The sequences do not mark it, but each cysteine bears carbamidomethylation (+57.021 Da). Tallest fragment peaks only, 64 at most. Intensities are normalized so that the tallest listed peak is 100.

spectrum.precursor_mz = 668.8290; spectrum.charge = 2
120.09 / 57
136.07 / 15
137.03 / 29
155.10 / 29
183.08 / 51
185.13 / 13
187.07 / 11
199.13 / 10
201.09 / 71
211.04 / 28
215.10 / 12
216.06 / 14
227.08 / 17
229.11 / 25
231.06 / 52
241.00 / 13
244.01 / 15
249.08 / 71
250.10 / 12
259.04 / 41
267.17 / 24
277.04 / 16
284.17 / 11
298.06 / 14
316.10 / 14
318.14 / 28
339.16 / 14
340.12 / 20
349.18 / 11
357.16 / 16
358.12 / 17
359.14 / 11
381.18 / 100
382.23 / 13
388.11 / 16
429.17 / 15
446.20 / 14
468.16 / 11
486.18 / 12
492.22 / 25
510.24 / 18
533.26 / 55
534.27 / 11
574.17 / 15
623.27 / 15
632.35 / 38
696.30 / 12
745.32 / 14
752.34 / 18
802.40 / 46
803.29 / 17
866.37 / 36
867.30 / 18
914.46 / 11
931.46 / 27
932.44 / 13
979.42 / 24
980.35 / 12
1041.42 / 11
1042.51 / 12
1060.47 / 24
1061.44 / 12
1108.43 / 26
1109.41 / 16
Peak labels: 155.10 [y1+ +K(+8)], 318.14 [y2+ +Y], 446.20 [y3+ +Q], 533.26 [y4+ +S], 632.35 [y5+ +V], 745.32 [y6+ +L], 802.40 [y7+ +G], 931.46 [y8+ +E], 1060.47 [y9+ +E], 277.04 [b2+ +EF], 137.03 [y1-H2O+], 429.17 [y3-NH3+], 914.46 [y8-NH3+], 1042.51 [y9-H2O+], 259.04 [b2-H2O+], 388.11 [b3-H2O+], 574.17 [b5-H2O+], 249.08 [a2+], 120.09 [F immonium], 136.07 [Y immonium], 534.27 [y4+ 13C], 803.29 [y7+ 13C], 932.44 [y8+ 13C], 1061.44 [y9+ 13C]
First choice: EFEEGLVSQYK(+8)
Confidence: almost certain
Molecular formula: C54[13C]6H89N11[15N]2O21; Error: -0.3 ppm; Share of listed intensity explained: 42%; Bond coverage: 9 of 10; From protein: Nucleolar complex protein 3 homolog (NOC3L, Q8WTT2); Organism: Homo sapiens; Neutral mass: 1335.643 Da; Order not fixed by the main ion series: E1-F2

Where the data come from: Sample origin: Homo sapiens. The experiment used Orbitrap Fusion as its mass spectrometer. Fragments were measured at unit resolution, so match them within 0.5 m/z.